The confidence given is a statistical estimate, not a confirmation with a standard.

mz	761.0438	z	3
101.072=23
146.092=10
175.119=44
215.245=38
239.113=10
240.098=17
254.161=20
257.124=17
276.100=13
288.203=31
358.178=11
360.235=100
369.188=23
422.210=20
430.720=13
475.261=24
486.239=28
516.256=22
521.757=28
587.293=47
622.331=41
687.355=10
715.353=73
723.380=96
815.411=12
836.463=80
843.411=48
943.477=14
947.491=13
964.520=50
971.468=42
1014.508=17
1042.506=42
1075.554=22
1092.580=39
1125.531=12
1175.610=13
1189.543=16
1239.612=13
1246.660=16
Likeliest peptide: RPDFAQQQAM(+15.99)QQLTFDGKR
Probability correct: 0.99
Chemical formula: C97H153N31O31S | Explained intensity: 89% | Bond coverage: 16 of 18 | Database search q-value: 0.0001 | Neutral mass: 2280.110 Da
Marked peaks:
  360.235 y3
  723.380 y6
  836.463 y7
  715.353 b6
  964.520 y8
  843.411 b7
  587.293 b5
  175.119 y1
  971.468 b8
  1042.506 b9
  622.331 y5
  1092.580 y9
  521.757 b9 2+
  486.239 b8 2+
  475.261 y4
  369.188 b3
  101.072 Imm-Q
  516.256 b4
  1075.554 y9-NH3
  254.161 b2
  422.210 b7 2+
  1014.508 a9
  257.124 int. QQ
  1246.660 y11-CH4SO
  1189.543 b10
  943.477 a8
  1239.612 y10
  947.491 y8-NH3
  1175.610 y10-CH4SO
  276.100 int. M(+15.99)Q
  815.411 a7
  358.178 b6 2+
  687.355 a6

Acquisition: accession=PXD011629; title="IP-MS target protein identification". Sample details: material: SDS-PAGE gel band of immunoprecipitate; treatment: immunoprecipitation with monoclonal antibody; extract: antibody pull-down, in-gel digest. Cleaved with trypsin. Fragmentation: HCD.